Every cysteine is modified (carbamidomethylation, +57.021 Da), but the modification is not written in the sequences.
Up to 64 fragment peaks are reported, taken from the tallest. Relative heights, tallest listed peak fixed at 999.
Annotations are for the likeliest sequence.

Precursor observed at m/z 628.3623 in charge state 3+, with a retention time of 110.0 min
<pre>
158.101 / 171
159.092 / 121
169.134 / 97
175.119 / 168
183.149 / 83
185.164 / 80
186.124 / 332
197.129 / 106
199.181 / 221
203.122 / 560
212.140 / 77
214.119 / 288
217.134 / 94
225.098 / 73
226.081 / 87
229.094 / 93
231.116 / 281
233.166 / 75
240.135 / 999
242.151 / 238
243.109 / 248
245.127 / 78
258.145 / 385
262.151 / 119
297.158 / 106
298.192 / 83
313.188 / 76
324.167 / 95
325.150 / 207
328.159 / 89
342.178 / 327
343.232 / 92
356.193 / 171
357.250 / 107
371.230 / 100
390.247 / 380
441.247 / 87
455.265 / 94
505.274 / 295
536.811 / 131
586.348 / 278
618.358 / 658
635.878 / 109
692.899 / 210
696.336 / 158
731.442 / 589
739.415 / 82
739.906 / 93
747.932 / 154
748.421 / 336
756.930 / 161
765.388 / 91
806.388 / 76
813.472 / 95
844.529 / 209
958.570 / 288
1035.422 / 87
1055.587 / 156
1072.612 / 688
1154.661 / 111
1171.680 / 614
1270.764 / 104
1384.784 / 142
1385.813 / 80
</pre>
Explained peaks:
y_1 +R: 175.119
y_2 +S: 262.151
y_3 +K: 390.247
y_4 +D: 505.274
y_5 +I: 618.358
y_6 +I: 731.442
y_7 +L: 844.529
y_8 +N: 958.570
y_9 +N: 1072.612
y_9^2: 536.811
y_10 +V: 1171.680
y_10^2: 586.348
y_11^2 +V: 635.878
y_12 +N: 1384.784
y_12^2: 692.899
y_13^2 +Q: 756.930
y_14^2 +I: 813.472
b_3 +GSI: 258.145
b_4 +I: 371.230
y_2-NH3: 245.127
y_9-NH3: 1055.587
y_10-NH3: 1154.661
y_13-NH3^2: 748.421
b_3-H2O: 240.135
a_4: 343.232
int(NV-CO): 186.124
int(NV): 214.119
int(NN): 229.094
int(IQ): 242.151
int(QN): 243.109
int(NVV): 313.188
int(QNV): 342.178
int(IQN): 356.193
int(QNVV): 441.247
int(IQNV): 455.265
Match: GSIIQNVVNNLIIDKSR, 99%
Formula: C81H143N25O26; Theoretical neutral mass: 1882.0636 Da; Mass error: +0.8 ppm; Intensity explained: 71%; Bond coverage: 14 of 16; Measured neutral mass: 1882.065 Da; Residues whose order the peaks leave open: G1-I3

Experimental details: The analysed material came from Bombyx mori. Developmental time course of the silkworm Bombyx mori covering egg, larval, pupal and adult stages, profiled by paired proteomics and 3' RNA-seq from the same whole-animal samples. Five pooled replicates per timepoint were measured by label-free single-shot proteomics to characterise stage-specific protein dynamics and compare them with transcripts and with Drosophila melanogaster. Experimental condition: material: whole animal; time: egg, freshly laid (white); stage: egg. Digested with trypsin. Acquisition: HCD on Orbitrap Exploris 480.